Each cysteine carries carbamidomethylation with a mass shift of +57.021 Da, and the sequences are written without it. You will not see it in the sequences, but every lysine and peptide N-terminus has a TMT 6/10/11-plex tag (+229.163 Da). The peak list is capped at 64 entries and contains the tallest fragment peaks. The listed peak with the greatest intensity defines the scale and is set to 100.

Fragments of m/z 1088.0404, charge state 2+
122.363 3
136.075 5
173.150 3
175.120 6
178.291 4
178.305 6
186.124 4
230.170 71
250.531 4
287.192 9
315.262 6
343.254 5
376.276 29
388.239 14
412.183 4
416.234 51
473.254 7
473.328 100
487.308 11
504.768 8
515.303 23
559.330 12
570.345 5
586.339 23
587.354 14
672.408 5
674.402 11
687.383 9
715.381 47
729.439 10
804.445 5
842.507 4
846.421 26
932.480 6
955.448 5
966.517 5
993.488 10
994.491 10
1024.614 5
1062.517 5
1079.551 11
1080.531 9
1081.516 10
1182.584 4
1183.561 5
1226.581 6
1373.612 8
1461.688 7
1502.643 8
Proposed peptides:
1. GEVAEMFSYEESNPK, probability 0.99
Modifications: only the fixed ones
Molecular formula: C90[13C]8H149N19[15N]2O32S
Monoisotopic mass: 2174.0607 Da
Precursor error: +2.5 ppm
Share of listed intensity explained: 73%
Bonds covered: 12 of 14
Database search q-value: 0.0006
Observed mass: 2174.066 Da
Annotated peaks:
ion	m/z
y1	376.28
y2	473.33
y4	674.40
y6	932.48
y8	1182.58
b1	287.19
b2	416.23
b3	515.30
b4	586.34
b5	715.38
b6	846.42
b7	993.49
b8	1080.53
y3-NH3	570.35
b8-H2O	1062.52
a2	388.24
a3	487.31
a5	687.38
Imm-Y	136.08
intact tag	230.17
b7 13C	994.49

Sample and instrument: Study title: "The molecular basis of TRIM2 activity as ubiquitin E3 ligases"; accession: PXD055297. Species listed for the study: Homo sapiens and Mus musculus. Conditions of this sample: method: TMT isobaric labelling, high pH reversed-phase fractionation, nanoLC-MS/MS DDA; fraction: fraction 10. Peptides were produced with trypsin as the protease. Which fragmentation method? HCD.